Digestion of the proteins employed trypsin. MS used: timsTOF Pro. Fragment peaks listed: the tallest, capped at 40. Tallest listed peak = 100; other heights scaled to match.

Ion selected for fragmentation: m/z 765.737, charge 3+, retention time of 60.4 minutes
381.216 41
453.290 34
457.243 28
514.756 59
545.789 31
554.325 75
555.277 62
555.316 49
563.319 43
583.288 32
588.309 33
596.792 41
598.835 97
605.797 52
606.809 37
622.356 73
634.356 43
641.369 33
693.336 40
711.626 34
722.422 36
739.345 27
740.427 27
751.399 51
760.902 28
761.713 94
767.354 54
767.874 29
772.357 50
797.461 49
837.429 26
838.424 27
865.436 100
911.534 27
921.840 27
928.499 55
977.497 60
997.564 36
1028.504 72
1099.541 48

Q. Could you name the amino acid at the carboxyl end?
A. That is lysine (K).

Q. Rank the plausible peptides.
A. LGIAAQSVGLSQAAYNEGLAYAK
Reliability: almost certain, 99%

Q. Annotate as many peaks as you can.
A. 381.216 y3 +YAK, 622.356 y6 +GLA, 751.399 y7 +E, 865.436 y8 +N, 1028.504 y9 +Y, 514.756 y9++, 1099.541 y10 +A, 693.336 y13++ +SQA, 554.325 b6, 641.369 b7 +S, 740.427 b8 +V, 797.461 b9 +G, 997.564 b11 +LS, 722.422 b8-H2O

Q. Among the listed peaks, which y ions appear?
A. y3, y6, y7, y8, y9, y10 and y13.

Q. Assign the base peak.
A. That peak, m/z 865.436, is y8: the last 8 residues (NEGLAYAK), charge 1+.

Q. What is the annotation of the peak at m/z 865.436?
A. That's y8 at m/z 865.436, in other words the last 8 residues (NEGLAYAK), charge 1+.

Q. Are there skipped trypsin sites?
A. No, none.